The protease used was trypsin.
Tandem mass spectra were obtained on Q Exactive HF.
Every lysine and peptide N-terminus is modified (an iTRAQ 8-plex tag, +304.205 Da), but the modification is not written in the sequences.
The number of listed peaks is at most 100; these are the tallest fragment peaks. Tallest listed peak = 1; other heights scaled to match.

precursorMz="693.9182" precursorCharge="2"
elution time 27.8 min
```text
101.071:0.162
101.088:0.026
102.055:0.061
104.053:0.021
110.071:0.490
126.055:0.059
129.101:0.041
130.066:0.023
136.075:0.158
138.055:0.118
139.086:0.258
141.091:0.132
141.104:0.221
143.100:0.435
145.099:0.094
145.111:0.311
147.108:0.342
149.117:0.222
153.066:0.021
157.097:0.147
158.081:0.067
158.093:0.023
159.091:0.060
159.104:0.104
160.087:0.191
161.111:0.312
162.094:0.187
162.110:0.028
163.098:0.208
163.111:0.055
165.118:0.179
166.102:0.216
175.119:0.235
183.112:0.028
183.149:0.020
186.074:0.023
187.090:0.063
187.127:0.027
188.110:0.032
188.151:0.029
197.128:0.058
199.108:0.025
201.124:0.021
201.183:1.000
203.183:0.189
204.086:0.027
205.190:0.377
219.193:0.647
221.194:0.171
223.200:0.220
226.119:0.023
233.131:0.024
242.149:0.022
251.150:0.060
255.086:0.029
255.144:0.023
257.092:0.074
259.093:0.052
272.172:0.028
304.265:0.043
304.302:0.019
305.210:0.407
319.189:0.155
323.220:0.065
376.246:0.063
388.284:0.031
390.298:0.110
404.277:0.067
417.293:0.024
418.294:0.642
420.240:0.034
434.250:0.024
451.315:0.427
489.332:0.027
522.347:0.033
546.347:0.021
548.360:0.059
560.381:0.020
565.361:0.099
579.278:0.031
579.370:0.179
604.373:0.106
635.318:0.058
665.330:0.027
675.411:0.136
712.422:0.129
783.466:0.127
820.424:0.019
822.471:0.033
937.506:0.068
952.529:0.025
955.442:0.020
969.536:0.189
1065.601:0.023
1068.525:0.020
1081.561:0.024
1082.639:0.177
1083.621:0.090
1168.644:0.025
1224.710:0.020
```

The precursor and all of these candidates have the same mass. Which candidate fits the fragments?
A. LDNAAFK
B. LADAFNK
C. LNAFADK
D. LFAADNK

(B)

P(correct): 90%
Fragment annotation: 390.298 a1 | 418.294 b1 | 451.315 y1 | 489.332 b2 | 565.361 y2 | 675.411 b4 | 712.422 y3 | 783.466 y4 | 822.471 b5 | 969.536 y6